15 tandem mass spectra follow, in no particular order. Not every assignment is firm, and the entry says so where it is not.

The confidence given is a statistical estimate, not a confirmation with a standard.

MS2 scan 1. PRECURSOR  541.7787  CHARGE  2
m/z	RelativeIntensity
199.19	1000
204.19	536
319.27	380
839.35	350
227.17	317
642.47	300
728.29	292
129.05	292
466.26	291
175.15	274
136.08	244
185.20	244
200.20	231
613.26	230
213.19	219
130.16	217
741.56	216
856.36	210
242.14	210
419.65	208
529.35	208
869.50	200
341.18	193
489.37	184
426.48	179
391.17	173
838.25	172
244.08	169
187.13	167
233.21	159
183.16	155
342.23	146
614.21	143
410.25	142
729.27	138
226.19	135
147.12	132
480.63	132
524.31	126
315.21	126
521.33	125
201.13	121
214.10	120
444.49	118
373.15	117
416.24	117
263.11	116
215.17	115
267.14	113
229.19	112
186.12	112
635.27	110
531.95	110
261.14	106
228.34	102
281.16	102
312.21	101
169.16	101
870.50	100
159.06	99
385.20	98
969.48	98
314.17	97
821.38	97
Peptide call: not identified

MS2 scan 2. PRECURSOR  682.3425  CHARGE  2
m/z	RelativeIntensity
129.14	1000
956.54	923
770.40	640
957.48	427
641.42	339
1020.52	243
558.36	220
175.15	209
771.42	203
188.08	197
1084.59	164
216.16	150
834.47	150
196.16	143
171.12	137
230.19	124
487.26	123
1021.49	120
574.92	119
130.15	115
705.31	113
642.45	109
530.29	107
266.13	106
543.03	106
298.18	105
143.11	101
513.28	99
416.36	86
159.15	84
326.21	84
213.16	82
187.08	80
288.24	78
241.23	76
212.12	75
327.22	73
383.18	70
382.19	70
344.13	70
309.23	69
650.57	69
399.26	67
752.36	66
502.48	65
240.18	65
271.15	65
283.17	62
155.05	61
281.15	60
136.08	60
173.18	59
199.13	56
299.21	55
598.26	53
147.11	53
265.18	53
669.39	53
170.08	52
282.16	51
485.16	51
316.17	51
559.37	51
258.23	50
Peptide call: NTKWEM[Oxidation]AAQLR
P(correct): 0.99
Marked peaks:
b5-H2O: 641.42
y8: 1020.52
y5: 558.36
y1: 175.15
a2: 188.08
b2: 216.16
y7: 834.47
y4: 487.26
y8 isotope: 1021.49
y9++: 574.92
y6: 705.31
b5-H2O isotope: 642.45
b4: 530.29
b4-NH3: 513.28
y3: 416.36
immonium W: 159.15
b3-H2O: 326.21
y2: 288.24
b3: 344.13
y3-NH3: 399.26
y2-NH3: 271.15
b2-NH3: 199.13
a3: 316.17
y5 isotope: 559.37

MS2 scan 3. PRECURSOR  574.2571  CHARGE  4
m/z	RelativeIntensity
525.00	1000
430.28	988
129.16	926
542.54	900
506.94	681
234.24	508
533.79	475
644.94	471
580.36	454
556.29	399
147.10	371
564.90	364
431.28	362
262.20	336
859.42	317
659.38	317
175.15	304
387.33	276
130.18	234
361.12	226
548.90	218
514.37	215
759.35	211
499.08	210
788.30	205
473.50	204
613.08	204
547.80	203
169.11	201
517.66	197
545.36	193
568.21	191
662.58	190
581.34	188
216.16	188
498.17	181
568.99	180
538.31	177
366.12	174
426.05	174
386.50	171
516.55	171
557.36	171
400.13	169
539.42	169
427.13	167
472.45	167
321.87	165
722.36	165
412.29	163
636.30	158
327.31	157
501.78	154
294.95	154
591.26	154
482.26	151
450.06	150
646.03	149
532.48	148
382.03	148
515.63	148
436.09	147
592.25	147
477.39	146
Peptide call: KAVSM[Oxidation]HEVNM[Oxidation]EM[Oxidation]AENDPVSK
P(correct): 0.99
Marked peaks:
y4: 430.28
y1-H2O: 129.16
b9++: 506.94
y2: 234.24
b11++: 644.94
b10++: 580.36
y1: 147.10
y4 isotope: 431.28
y8: 859.42
y6: 659.38
y7: 788.30
y5: 545.36
y10++: 568.21
y4-H2O: 412.29

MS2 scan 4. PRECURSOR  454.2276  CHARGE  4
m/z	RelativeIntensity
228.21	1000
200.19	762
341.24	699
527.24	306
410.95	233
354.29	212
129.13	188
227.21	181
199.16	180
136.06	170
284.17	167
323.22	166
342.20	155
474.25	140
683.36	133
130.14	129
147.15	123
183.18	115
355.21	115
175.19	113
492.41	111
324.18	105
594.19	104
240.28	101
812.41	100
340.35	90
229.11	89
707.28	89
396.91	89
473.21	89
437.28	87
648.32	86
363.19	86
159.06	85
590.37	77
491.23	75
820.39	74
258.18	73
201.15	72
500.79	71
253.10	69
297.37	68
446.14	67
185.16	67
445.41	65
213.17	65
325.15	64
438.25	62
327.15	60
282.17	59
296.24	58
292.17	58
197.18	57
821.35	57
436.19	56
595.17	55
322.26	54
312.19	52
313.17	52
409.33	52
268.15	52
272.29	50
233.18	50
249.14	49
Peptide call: DHM[Oxidation]GHLLYQLVQSEK
P(correct): 0.99
Marked peaks:
b7++: 410.95
b6++: 354.29
y1-H2O: 129.13
immonium Y: 136.06
y4-NH3: 474.25
y1: 147.15
b8++: 492.41
b5: 594.19
b6: 707.28
y4-H2O: 473.21
y3: 363.19
y5: 590.37
y4: 491.23
b7: 820.39
y2-H2O: 258.18
b2: 253.10

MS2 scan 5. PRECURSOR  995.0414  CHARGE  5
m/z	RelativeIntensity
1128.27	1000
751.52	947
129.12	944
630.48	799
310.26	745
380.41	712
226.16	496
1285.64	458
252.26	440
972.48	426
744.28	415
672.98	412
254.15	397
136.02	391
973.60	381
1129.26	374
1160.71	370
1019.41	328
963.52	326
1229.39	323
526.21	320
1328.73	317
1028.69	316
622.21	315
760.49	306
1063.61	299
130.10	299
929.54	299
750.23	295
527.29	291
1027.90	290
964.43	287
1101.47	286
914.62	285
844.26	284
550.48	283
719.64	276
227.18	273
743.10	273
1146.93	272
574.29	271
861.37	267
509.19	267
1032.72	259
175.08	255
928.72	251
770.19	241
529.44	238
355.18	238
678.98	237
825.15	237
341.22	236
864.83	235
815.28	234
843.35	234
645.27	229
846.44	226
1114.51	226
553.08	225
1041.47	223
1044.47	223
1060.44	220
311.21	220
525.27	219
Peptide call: not identified

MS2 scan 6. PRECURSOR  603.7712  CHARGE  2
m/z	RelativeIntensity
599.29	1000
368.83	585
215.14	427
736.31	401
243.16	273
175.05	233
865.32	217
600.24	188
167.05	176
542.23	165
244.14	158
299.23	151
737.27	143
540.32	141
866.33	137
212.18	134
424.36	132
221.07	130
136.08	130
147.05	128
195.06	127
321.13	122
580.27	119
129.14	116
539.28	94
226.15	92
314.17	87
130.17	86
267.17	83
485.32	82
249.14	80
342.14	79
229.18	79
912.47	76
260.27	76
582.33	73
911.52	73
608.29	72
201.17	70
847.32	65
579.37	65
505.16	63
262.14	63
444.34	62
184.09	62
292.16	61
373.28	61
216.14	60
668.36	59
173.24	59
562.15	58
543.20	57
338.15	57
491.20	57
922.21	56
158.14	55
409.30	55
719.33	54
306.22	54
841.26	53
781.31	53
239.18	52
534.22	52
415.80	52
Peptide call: [Ammonia-loss]-QMVEHGGFYR
P(correct): 0.99
Marked peaks:
y5: 599.29
y6++: 368.83
a2: 215.14
y6: 736.31
b2: 243.16
y1: 175.05
y7: 865.32
y5 isotope: 600.24
y4: 542.23
y6 isotope: 737.27
y7 isotope: 866.33
y7-H2O++: 424.36
immonium Y: 136.08
y2-NH3: 321.13
a5: 580.27
b2-NH3: 226.15
a3: 314.17
y3: 485.32
b3: 342.14
y5-NH3: 582.33
b5: 608.29
y7-H2O: 847.32
y4 isotope: 543.20
y2: 338.15
y1-NH3: 158.14
y6-NH3: 719.33

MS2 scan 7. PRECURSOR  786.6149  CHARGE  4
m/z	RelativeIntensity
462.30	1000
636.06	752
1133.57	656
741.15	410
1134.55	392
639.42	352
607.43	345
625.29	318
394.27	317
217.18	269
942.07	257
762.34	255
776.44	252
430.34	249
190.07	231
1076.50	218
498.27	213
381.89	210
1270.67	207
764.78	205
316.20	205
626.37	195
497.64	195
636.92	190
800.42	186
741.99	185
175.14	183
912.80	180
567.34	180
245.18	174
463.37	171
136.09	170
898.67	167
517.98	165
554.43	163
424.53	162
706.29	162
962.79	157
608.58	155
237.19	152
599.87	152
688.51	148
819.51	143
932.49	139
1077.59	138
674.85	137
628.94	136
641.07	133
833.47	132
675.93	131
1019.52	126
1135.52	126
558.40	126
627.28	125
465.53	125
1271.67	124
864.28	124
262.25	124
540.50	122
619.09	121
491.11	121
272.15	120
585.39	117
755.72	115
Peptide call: MM[Oxidation]S[Phospho]FGSADALLGAPFAPLHGGGSLHYSLSR
P(correct): 0.40
Also possible: M[Oxidation]MS[Phospho]FGSADALLGAPFAPLHGGGSLHYSLSR, probability 0.35; M[Oxidation]MSFGS[Phospho]ADALLGAPFAPLHGGGSLHYSLSR, probability 0.25
The doubt is over which residue is modified.
Marked peaks (top candidate):
y4: 462.30
y12++ or y19-H2O+++: 636.06
y11: 1133.57
y22+++ or y14++: 741.15
y11 isotope: 1134.55
b12++: 639.42
y5: 625.29
y6: 762.34
y15++: 776.44
y10: 1076.50
y6++: 381.89
y12: 1270.67
y1: 175.14
y11++ or y16+++: 567.34
y4 isotope: 463.37
immonium Y: 136.09
y17++: 898.67
y19++: 962.79
y10 isotope: 1077.59
y9: 1019.52
y12 isotope: 1271.67
y2: 262.25

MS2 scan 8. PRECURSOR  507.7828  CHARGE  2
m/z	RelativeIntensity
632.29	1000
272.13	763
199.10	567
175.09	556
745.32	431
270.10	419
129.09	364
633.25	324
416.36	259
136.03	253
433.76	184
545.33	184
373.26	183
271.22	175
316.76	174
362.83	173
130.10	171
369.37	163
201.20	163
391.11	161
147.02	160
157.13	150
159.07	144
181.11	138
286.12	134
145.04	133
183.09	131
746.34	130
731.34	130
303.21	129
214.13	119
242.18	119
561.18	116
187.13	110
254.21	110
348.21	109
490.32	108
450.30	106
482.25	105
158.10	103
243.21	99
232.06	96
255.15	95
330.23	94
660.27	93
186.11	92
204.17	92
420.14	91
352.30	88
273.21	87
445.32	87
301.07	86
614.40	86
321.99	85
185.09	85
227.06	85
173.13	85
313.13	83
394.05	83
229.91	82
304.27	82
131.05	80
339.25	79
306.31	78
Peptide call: [Ammonia-loss]-QASISELKR
P(correct): 0.99
Marked peaks:
y5: 632.29
y1: 175.09
y6: 745.32
b3: 270.10
y5 isotope: 633.25
y3: 416.36
y4: 545.33
y6++: 373.26
y1-H2O: 157.13
y2-NH3: 286.12
b2: 183.09
y6 isotope: 746.34
y2: 303.21
a3: 242.18

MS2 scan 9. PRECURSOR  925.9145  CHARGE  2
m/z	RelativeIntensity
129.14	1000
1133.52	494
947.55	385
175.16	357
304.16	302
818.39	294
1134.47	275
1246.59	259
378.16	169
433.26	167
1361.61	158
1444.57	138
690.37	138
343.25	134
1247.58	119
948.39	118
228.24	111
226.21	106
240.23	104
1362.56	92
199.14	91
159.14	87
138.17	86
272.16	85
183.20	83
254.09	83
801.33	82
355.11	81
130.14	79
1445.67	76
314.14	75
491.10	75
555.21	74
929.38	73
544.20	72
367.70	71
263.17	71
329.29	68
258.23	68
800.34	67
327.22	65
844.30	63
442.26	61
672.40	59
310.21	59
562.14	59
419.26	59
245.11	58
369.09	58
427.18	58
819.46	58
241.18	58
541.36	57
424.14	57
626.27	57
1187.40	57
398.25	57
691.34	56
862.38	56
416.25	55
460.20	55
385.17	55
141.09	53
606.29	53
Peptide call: VKDM[Oxidation]DLWEQQEEER
P(correct): 0.98
Marked peaks:
y8: 1133.52
y7: 947.55
y1: 175.16
y2: 304.16
y6: 818.39
y8 isotope: 1134.47
y9: 1246.59
y3: 433.26
y10: 1361.61
y5: 690.37
b3: 343.25
y9 isotope: 1247.58
y7 isotope: 948.39
b2: 228.24
y10 isotope: 1362.56
immonium W: 159.14
y6-NH3: 801.33
y7-H2O: 929.38
y4-H2O: 544.20
y6-H2O: 800.34
y6 isotope: 819.46
y5 isotope: 691.34
y3-NH3: 416.25

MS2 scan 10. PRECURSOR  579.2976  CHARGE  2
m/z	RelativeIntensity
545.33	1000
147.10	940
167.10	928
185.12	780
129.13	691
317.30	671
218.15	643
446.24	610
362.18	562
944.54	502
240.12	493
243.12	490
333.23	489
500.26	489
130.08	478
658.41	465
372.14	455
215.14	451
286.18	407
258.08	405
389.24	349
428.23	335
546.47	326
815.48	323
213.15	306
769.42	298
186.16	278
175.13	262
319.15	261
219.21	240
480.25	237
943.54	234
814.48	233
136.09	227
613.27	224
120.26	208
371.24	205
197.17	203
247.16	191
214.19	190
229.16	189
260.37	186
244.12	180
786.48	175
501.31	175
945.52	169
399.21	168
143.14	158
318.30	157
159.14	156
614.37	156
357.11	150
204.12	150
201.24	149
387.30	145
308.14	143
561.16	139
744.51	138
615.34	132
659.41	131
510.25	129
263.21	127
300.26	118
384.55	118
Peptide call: [Ammonia-loss]-QMEQIVEGIK
P(correct): 0.99
Marked peaks:
y5: 545.33
y1: 147.10
y1-H2O: 129.13
y3: 317.30
y4: 446.24
b2: 243.12
b4: 500.26
y6: 658.41
b3: 372.14
a2: 215.14
y5 isotope: 546.47
y7-NH3: 769.42
b5: 613.27
y7: 786.48
b4 isotope: 501.31
y6 isotope: 659.41

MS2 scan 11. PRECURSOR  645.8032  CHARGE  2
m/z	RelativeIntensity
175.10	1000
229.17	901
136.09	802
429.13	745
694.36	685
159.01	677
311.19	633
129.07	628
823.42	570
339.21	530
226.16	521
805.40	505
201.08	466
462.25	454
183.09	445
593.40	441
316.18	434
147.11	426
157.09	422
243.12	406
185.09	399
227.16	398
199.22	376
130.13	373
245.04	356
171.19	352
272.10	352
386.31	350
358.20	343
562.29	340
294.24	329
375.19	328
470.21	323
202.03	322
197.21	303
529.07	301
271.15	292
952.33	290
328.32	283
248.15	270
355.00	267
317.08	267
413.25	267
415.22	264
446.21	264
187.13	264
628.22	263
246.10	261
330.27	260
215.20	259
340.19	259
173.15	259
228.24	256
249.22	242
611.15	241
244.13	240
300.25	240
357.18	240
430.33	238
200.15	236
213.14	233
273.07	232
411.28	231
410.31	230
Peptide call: [Ammonia-loss]-QNLEETMSSLR
P(correct): 0.99
Marked peaks:
y1: 175.10
y6: 694.36
a3: 311.19
y7: 823.42
b3: 339.21
b2: 226.16
y4: 462.25
y5: 593.40
y1-H2O: 157.09
y3: 375.19
y2-NH3: 271.15
y8: 952.33
y3-H2O: 357.18

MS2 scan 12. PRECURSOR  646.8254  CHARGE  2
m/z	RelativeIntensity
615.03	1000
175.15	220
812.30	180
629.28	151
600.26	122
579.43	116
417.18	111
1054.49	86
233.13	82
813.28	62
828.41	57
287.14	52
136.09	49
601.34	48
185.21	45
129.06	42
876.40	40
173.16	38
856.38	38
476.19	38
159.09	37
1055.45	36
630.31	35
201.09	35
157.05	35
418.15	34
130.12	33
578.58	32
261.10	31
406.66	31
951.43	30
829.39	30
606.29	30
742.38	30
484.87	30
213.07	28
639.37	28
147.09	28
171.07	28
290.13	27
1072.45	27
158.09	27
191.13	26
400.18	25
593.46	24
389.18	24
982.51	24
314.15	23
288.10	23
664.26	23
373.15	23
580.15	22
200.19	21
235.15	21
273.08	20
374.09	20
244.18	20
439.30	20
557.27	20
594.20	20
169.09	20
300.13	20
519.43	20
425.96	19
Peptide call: LFRPDLNM[Oxidation]DR
P(correct): 0.99
Marked peaks:
y1: 175.15
b5: 629.28
b3: 417.18
a2: 233.13
a7: 828.41
y7: 876.40
b7: 856.38
b5 isotope: 630.31
y1-H2O: 157.05
b3 isotope: 418.15
b2: 261.10
b6: 742.38
y2: 290.13
b3-NH3: 400.18
a3: 389.18
y5: 664.26
y2-NH3: 273.08

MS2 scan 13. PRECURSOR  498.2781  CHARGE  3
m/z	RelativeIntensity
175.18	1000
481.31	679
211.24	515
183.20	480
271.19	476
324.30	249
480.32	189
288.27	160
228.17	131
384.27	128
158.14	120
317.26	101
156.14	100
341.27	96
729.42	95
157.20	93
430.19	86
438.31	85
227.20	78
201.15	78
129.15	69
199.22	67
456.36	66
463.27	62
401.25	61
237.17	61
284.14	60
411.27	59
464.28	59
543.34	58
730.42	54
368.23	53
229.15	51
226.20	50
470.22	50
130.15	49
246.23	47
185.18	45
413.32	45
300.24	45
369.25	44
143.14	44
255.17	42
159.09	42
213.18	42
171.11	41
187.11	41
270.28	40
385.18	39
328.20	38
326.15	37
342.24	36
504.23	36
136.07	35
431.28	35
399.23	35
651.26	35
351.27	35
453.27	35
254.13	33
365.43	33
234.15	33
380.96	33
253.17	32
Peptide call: KVEM[Oxidation]FLGELLAAR
P(correct): 0.99
Marked peaks:
y1: 175.18
b2: 228.17
y1-NH3: 158.14
y3: 317.26
y7: 729.42
y4: 430.19
y5: 543.34
y7 isotope: 730.42
y2: 246.23
b4: 504.23
y4 isotope: 431.28
b5: 651.26

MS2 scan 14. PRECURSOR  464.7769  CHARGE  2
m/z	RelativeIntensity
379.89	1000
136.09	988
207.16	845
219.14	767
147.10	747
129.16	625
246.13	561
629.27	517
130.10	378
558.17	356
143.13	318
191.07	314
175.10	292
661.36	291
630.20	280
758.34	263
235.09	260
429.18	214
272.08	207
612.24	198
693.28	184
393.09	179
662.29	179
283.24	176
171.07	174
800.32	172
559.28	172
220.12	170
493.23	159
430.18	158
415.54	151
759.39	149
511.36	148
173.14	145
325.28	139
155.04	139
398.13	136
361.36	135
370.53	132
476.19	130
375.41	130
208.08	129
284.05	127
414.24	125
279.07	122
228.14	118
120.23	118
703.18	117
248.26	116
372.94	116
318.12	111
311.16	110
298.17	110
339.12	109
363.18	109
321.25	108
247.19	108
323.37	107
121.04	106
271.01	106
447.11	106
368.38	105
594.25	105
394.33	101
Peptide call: K[Acetyl]QAELAVK
P(correct): 0.75
Also possible: [Acetyl]-KQAELAVK, probability 0.20
The doubt is over which residue is modified.
Marked peaks (top candidate):
y7++: 379.89
y1: 147.10
y2: 246.13
a1: 143.13
y7: 758.34
b5: 612.24
y5: 559.28
y4: 430.18
y7 isotope: 759.39
y2-H2O: 228.14
a2: 271.01
b5-H2O: 594.25

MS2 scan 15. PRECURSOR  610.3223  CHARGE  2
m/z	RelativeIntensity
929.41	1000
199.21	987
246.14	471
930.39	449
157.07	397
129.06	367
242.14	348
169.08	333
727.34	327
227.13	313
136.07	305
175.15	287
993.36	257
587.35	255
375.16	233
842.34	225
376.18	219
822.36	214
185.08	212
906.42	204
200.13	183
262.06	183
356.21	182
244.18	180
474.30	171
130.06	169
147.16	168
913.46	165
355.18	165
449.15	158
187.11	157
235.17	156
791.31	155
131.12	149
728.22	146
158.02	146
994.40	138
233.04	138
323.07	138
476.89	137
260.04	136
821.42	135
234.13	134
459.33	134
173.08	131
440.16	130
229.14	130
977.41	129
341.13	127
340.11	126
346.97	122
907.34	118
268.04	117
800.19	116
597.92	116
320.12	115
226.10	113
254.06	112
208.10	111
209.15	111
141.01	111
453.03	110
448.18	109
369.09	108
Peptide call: LLSDGM[Oxidation]LVEAR
P(correct): 0.99
Marked peaks:
a2: 199.21
y2: 246.14
y1-H2O: 157.07
b2: 227.13
y1: 175.15
y9: 993.36
y5: 587.35
y3: 375.16
y8: 906.42
y4: 474.30
y7: 791.31
y9 isotope: 994.40
y2-NH3: 229.14
y8 isotope: 907.34

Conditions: Species sampled: Mus musculus. Spectra from Orbitrap Fusion Lumos. Fragment masses are of low resolution, good to about 0.5 m/z.